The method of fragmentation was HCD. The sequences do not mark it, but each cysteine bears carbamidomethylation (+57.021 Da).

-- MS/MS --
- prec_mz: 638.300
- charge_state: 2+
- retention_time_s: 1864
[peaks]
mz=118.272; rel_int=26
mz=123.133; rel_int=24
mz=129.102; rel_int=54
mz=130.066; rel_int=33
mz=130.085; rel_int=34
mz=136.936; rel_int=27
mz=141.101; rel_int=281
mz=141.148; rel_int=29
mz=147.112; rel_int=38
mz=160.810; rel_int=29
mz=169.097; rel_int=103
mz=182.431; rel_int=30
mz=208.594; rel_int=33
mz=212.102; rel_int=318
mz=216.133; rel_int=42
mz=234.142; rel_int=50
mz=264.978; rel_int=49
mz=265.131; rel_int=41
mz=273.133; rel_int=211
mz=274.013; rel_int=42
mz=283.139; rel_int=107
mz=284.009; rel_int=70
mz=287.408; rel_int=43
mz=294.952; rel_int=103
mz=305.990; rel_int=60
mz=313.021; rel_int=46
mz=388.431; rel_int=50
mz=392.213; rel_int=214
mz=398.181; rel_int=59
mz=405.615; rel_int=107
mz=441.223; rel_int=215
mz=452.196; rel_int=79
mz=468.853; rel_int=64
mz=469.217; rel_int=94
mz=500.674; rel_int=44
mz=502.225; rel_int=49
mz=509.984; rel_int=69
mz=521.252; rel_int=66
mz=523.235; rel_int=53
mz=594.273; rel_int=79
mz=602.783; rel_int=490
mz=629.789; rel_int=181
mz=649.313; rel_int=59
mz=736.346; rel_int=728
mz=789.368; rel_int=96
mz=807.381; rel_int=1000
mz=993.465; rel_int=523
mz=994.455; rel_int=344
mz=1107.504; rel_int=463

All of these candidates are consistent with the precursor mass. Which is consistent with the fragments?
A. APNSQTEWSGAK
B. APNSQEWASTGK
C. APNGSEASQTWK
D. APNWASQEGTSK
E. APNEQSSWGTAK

The answer is D, APNWASQEGTSK.

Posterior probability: 99%
Fragment annotation: {"129.10": "y1-H2O", "130.09": "y1-NH3", "141.10": "a2", "147.11": "y1", "169.10": "b2", "212.10": "int. PN", "216.13": "y2-H2O", "234.14": "y2", "265.13": "b3-H2O", "283.14": "b3", "392.21": "y4", "398.18": "int. PNW", "441.22": "a4", "452.20": "b4-NH3", "469.22": "b4", "521.25": "y5", "594.27": "y11-NH3++", "602.78": "y11++", "629.79": "precursor-NH3++", "649.31": "y6", "736.35": "y7", "789.37": "y8-H2O", "807.38": "y8", "993.47": "y9", "1107.50": "y10"}